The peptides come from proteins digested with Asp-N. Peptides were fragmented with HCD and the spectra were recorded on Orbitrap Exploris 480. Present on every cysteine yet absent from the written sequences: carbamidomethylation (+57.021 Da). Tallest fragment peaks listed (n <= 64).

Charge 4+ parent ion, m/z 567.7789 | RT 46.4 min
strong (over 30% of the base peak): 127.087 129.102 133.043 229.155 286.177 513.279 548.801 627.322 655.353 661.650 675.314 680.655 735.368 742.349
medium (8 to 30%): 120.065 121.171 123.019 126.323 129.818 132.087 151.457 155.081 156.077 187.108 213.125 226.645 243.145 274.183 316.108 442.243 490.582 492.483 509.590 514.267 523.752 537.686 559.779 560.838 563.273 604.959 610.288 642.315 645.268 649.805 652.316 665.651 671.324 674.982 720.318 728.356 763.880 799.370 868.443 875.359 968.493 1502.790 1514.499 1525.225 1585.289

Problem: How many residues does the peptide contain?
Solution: Length: 20 residues.

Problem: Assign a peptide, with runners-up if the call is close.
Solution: DGRLANDGCNVKYRPEHGPL (prob. 99%)

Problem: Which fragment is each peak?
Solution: 229.16 -> y_2 | 680.66 -> b_18+++ | 513.28 -> b_5 | 742.35 -> b_7 | 627.32 -> b_6 | 548.80 -> y_9++ | 286.18 -> y_3 | 127.09 -> int. GP-CO | 735.37 -> y_12++ | 655.35 -> y_11++ | 133.04 -> Imm-C(cam) | 661.65 -> b_17+++ | 763.88 -> y_13++ | 156.08 -> b_3-H2O++ | 968.49 -> y_8 | 155.08 -> int. GP | 799.37 -> b_8 | 509.59 -> y_13+++ | 610.29 -> b_6-NH3 | 442.24 -> b_4 | 563.27 -> prec-H2O++++ | 490.58 -> y_12+++

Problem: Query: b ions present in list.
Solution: b4, b5, b6, b7, b8, b17 and b18.